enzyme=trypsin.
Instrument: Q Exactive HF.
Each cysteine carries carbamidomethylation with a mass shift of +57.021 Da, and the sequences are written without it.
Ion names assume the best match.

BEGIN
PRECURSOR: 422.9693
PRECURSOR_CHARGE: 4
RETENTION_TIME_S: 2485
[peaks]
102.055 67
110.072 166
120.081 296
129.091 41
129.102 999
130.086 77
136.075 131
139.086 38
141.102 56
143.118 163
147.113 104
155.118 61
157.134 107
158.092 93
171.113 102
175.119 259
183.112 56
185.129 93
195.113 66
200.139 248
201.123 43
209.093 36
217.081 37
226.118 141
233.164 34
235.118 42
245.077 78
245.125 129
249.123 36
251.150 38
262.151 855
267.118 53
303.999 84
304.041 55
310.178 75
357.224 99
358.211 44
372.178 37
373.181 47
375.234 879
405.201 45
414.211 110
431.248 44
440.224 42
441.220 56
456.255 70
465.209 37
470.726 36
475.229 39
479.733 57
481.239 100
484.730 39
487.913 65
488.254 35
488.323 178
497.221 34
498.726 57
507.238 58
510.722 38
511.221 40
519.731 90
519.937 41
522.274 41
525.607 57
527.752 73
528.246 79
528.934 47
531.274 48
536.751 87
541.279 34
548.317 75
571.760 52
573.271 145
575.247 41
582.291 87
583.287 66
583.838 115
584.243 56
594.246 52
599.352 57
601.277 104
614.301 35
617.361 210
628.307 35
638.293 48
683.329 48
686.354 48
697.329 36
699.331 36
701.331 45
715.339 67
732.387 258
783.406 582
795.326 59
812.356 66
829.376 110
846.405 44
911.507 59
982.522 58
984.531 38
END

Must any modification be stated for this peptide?
No, none to report.

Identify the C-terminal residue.
Arginine, R.

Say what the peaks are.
{"102.055": "E immonium", "158.092": "y1-NH3", "175.119": "y1", "200.139": "a2", "245.125": "y2-NH3", "262.151": "y2", "357.224": "y3-H2O", "358.211": "y3-NH3", "375.234": "y3", "470.726": "b8-NH3^2+", "487.913": "y12^3+", "488.323": "y4", "522.274": "y9-H2O^2+", "525.607": "y13^3+", "527.752": "b9-H2O^2+", "528.246": "b9-NH3^2+", "531.274": "y9^2+", "536.751": "b9^2+", "599.352": "y5-H2O", "601.277": "b10^2+", "617.361": "y5", "628.307": "b5", "697.329": "b6-H2O", "715.339": "b6", "732.387": "y6", "812.356": "b7-NH3", "829.376": "b7"}

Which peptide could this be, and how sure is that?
{"NIRDESNKDELLSR": 0.99}

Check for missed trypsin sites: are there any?
The missed-cleavage count is 2, with no cut after R3 and K8.